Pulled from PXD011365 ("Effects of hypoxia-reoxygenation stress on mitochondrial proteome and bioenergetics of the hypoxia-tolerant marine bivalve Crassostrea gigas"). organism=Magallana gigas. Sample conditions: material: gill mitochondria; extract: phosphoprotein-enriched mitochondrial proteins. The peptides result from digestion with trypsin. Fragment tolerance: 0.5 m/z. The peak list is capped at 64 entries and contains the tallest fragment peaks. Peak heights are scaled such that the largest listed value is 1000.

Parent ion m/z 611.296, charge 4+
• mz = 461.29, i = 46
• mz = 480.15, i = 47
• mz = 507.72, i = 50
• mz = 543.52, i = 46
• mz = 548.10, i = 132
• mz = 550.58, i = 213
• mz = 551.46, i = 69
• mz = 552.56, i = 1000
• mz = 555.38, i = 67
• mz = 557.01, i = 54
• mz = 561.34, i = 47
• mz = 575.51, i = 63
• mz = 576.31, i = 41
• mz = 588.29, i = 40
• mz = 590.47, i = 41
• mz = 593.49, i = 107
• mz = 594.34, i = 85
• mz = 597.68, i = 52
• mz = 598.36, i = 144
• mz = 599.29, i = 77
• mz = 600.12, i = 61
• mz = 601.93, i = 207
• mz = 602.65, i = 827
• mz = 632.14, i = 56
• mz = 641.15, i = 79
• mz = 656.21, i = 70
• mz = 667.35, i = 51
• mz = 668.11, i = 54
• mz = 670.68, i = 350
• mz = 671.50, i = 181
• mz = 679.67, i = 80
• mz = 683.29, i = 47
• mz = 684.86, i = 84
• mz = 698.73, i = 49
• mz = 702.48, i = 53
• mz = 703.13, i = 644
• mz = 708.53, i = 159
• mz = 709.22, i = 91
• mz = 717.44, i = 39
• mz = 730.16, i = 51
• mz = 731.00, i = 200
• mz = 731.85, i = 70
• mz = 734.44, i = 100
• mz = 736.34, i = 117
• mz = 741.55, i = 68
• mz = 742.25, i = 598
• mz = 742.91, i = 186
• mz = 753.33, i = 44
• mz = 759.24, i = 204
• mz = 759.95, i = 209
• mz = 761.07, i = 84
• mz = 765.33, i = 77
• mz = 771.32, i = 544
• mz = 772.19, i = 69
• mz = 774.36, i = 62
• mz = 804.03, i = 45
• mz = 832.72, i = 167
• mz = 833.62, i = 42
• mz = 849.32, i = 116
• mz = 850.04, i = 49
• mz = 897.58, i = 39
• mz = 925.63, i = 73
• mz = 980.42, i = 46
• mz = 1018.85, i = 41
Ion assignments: y(15)²⁺ 804.03, y(16)²⁺ +G 832.72, y(17)³⁺ +E 598.36, y(18)²⁺ +G 925.63, y(20)³⁺ +DA 679.67, y(22)³⁺ +TS 742.25, b(20)³⁺ 670.68, y(23)³⁺ or b(16)-H2O²⁺ 771.32
Peptide matches:
1) MSTSDAGEGSSVAEHLIAQHSSIK, probability 99%
Formula: C100H164N30O39S | Theoretical neutral mass: 2441.1493 Da | Explained intensity: 22% | Cleavages seen: 7 of 23 | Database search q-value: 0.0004 | Order not fixed by the main ion series: M1-S2, T3-S4, D5-A6, S10-H20, S21-K24